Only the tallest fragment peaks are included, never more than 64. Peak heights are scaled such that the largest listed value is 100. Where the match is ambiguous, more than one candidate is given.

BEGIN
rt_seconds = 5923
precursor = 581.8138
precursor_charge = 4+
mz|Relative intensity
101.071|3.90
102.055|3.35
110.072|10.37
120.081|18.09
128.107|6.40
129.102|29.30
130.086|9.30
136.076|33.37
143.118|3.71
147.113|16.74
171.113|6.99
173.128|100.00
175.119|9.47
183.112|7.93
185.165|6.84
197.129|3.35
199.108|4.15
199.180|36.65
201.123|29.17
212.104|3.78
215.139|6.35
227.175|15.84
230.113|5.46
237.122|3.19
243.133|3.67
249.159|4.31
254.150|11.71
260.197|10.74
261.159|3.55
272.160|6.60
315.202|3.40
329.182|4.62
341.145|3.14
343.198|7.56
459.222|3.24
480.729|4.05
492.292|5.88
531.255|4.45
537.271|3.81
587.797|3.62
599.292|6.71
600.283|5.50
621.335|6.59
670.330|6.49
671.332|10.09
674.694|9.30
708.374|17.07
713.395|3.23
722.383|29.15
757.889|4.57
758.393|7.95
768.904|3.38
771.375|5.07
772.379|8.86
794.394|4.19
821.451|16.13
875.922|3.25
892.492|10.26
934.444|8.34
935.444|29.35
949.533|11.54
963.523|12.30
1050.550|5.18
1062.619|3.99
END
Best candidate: SITPNEKQPEHLGLDQYIIK with an M+1 precursor
Probability correct: 0.90
Formula: C104H167N27O33; Calculated monoisotopic mass: 2322.2220 Da; Explained intensity: 45%; Bond coverage: 7 of 19; Protein match: Calcium uptake protein 1, mitochondrial (MICU1, Q9BPX6); Protein positions: 155-174; Species: Homo sapiens; Observed mass: 2323.226 Da (M+1 peak); Order not fixed by the main ion series: S1-I2, P4-Q8, P9-H11, G13-I18
What each peak is:
101.071,imm Q
102.055,imm E
110.072,imm H
129.102,y1-H2O
130.086,y1-NH3
136.076,imm Y
147.113,y1
173.128,a2
183.112,b2-H2O
201.123,b2
260.197,y2
341.145,internal PNE
674.694,y17+++
708.374,y18+++
713.395,y12++
768.904,y13-NH3++
949.533,y8
1062.619,y9

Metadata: The sample originates from Homo sapiens. The sample: strain: primary erythroid progenitor (CFU-E) cells; material: whole cell lysate; clinical group: healthy donor; treatment: unstimulated, growth factor deprived; method: label-free LC-MS/MS, Q Exactive. Cleaved with trypsin. MS2 fragmentation method: HCD.